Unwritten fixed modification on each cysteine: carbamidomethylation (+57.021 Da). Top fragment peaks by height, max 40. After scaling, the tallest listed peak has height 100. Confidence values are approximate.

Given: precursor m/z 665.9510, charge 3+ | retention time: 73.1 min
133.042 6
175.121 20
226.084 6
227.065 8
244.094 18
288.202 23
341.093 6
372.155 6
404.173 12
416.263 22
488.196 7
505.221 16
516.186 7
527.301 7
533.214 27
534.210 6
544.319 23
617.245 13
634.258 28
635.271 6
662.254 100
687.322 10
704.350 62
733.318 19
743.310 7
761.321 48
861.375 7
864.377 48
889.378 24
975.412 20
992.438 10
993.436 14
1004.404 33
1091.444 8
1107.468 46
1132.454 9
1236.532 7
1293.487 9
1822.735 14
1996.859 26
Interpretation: RSCEEVQDQCCQQLR (99%)
Molecular formula: C75H126N28O30S3
Precursor error: -2.3 ppm
Backbone bonds with an ion: 12 of 14
Precursor neutral mass: 1994.831 Da
Residues the ladder does not order: R1-C3
Fragment ions:
| m/z | ion |
|---|---|
| 133.04 | immonium C(cam) |
| 175.12 | y(1) |
| 244.09 | int QD |
| 288.20 | y(2) |
| 372.16 | b(6)-H2O++ |
| 404.17 | b(3) |
| 416.26 | y(3) |
| 505.22 | a(4) |
| 516.19 | b(4)-NH3 |
| 527.30 | y(4)-NH3 |
| 533.21 | b(4) |
| 544.32 | y(4) |
| 634.26 | a(5) |
| 662.25 | b(5) |
| 687.32 | y(5)-NH3 |
| 704.35 | y(5) |
| 743.31 | b(6)-H2O |
| 761.32 | b(6) |
| 864.38 | y(6) |
| 889.38 | b(7) |
| 975.41 | y(7)-NH3 |
| 992.44 | y(7) |
| 1004.40 | b(8) |
| 1107.47 | y(8) |
| 1132.45 | b(9) |
| 1822.74 | y(14)-NH3 |

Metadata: Recorded for this sample: organism: Hordeum vulgare; material: seed embryo; extract: phosphopeptide enrichment (HAMMOC). Cleaved with trypsin. Run on TripleTOF 5600.